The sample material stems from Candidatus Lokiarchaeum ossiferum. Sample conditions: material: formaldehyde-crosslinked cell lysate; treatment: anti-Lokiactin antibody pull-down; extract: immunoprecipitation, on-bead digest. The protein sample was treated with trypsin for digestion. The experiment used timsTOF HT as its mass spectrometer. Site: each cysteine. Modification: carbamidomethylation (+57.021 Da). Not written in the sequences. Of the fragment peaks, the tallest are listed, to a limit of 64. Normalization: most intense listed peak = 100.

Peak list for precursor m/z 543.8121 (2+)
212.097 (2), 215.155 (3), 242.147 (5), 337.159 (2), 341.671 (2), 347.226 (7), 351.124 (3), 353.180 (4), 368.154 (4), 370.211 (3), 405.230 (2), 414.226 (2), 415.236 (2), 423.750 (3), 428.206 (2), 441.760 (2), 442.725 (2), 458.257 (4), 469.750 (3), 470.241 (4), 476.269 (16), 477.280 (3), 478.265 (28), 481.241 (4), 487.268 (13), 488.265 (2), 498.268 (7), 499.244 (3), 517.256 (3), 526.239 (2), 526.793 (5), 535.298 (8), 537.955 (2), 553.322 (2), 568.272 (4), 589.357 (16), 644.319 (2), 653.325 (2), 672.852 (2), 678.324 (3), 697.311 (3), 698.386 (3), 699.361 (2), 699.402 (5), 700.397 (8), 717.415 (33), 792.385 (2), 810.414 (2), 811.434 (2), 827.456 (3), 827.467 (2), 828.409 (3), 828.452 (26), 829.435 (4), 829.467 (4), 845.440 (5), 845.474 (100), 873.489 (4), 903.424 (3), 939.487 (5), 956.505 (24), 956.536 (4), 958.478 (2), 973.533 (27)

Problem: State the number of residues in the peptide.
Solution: Residue count: 9.

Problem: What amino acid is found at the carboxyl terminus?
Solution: Lysine (K)

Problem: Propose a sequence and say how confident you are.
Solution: IQQQIESLK [very high]

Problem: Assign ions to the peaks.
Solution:
| m/z | ion |
|---|---|
| 845.474 | y7+ |
| 717.415 | y6+ |
| 478.265 | y8-H2O++ |
| 973.533 | y8+ |
| 828.452 | y7-NH3+ |
| 956.505 | y8-NH3+ |
| 589.357 | y5+ |
| 476.269 | y4+ |
| 487.268 | y8++ |
| 535.298 | precursor-NH3++ |
| 700.397 | y6-NH3+ |
| 347.226 | y3+ |
| 498.268 | b4+ |
| 699.402 | y6-H2O+ |
| 242.147 | b2+ |
| 458.257 | y4-H2O+ |
| 353.180 | b3-NH3+ |
| 481.241 | b4-NH3+ |
| 370.211 | b3+ |
| 827.467 | y7-H2O+ |
| 810.414 | b7-NH3+ |

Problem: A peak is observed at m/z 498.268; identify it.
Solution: The m/z 498.268 peak is b4+, meaning the first 4 residues (IQQQ), charge 1+.

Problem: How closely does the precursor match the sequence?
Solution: Error in ppm: +1.4 (calculated m/z 543.8113).